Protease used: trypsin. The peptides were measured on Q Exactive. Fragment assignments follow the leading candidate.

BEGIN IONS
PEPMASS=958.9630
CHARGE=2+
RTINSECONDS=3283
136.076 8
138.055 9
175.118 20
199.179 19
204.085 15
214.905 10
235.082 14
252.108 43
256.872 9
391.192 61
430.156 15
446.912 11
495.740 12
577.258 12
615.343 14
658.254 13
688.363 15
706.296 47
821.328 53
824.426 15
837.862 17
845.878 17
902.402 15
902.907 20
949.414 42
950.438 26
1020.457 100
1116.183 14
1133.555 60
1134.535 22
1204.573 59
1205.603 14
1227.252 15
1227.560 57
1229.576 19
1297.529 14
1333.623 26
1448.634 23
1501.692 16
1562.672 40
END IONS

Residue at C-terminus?
Arginine (R).

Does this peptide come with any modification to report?
No, nothing to report.

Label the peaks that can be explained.
* 175.118 = y1 +R
* 391.192 = y3 +TD
* 577.258 = y5 +AD
* 706.296 = y6 +E
* 821.328 = y7 +D
* 949.414 = y8 +K
* 1020.457 = y9 +A
* 1133.555 = y10 +I
* 1204.573 = y11 +A
* 1333.623 = y12 +E
* 1448.634 = y13 +D
* 1562.672 = y14 +N
* 845.878 = y15(2+) +Q
* 199.179 = a2
* 950.438 = precursor-17(2+)
* 430.156 = int. NDEA

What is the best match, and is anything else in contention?
ILQNDEAIAKDEADTDR, probability 0.99

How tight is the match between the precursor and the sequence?
By calculation the m/z is 958.9634, which means an error of -0.5 ppm.

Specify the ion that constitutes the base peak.
Peak m/z 1020.457 -> y9: the last 9 residues (AKDEADTDR), charge 1+.

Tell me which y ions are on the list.
y1, y3, y5, y6, y7, y8, y9, y10, y11, y12, y13, y14 and y15.